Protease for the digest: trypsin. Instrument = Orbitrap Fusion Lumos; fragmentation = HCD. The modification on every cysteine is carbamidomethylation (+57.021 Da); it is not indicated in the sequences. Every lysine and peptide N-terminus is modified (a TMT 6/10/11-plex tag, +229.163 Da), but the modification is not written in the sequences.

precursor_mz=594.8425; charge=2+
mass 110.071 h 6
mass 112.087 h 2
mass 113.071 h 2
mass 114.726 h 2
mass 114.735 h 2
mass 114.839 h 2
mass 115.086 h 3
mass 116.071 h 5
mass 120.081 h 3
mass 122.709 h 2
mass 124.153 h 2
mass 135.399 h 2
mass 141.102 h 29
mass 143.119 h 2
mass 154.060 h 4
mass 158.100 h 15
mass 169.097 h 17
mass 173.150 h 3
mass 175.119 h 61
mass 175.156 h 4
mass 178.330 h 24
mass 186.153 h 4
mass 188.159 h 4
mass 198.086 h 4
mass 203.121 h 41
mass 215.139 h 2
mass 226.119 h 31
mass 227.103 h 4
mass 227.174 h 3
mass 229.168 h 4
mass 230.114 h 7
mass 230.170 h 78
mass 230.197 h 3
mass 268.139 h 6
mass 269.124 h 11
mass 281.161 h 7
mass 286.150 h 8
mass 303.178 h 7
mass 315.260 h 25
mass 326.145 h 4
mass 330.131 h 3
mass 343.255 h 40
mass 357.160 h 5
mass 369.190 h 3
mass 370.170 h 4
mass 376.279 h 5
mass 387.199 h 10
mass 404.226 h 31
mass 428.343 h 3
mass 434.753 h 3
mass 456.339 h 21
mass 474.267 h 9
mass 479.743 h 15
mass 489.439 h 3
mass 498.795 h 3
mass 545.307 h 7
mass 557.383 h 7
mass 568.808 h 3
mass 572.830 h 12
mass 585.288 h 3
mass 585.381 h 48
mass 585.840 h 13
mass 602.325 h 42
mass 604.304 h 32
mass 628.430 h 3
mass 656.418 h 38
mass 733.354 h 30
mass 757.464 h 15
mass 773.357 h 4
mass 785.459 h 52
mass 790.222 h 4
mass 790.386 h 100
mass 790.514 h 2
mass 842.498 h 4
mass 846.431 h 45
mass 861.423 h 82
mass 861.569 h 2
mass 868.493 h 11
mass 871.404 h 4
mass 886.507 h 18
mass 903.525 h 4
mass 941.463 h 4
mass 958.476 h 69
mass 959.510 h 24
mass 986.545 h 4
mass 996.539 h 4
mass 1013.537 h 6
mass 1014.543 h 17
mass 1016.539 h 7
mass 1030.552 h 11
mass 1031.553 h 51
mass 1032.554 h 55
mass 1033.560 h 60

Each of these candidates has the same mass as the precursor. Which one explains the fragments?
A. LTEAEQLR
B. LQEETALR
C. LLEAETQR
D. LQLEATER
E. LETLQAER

C, namely LLEAETQR. Matched b and y ions per candidate: 4 for A, 3 for B, 12 for C, 3 for D and 3 for E.

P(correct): 99%
Fragment ions: R-NH3 immonium = 112.087 | y1 = 175.119 | tag ion = 230.170 | y2-NH3 = 286.150 | y2 = 303.178 | a1 = 315.260 | int. EAE = 330.131 | b1 = 343.255 | y3-NH3 = 387.199 | y3 = 404.226 | a2 = 428.343 | b2 = 456.339 | a3 = 557.383 | b3 = 585.381 | p-H2O(2+) = 585.840 | y5 = 604.304 | b4 = 656.418 | y6 = 733.354 | a5 = 757.464 | b5 = 785.459 | y7 = 846.431 | b6-H2O = 868.493 | b6 = 886.507